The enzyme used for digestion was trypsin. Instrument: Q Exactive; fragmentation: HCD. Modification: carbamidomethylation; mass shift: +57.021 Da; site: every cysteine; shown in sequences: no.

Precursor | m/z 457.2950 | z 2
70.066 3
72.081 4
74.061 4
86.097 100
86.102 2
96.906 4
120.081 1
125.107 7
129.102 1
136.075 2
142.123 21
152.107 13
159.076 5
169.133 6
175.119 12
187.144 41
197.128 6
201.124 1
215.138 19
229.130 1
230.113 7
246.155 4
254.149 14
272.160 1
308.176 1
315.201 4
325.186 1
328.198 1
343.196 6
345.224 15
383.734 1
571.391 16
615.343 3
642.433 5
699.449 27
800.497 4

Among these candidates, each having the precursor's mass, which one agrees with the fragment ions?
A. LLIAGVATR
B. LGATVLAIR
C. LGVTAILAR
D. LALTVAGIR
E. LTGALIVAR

E = LTGALIVAR. In terms of matched b and y ions, the counts are 2 for A, 4 for B, 3 for C, 3 for D and 10 for E.

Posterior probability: 99%
Fragment matches: 175.119 y_1, 246.155 y_2, 345.224 y_3, 571.391 y_5, 642.433 y_6, 699.449 y_7, 800.497 y_8, 215.138 b_2, 272.160 b_3, 343.196 b_4, 229.130 y_2-NH3, 328.198 y_3-NH3, 197.128 b_2-H2O, 254.149 b_3-H2O, 325.186 b_4-H2O, 187.144 a_2, 315.201 a_4, 159.076 internal TG, 230.113 internal TGA, 72.081 V immonium, 74.061 T immonium, 86.097 L/I immonium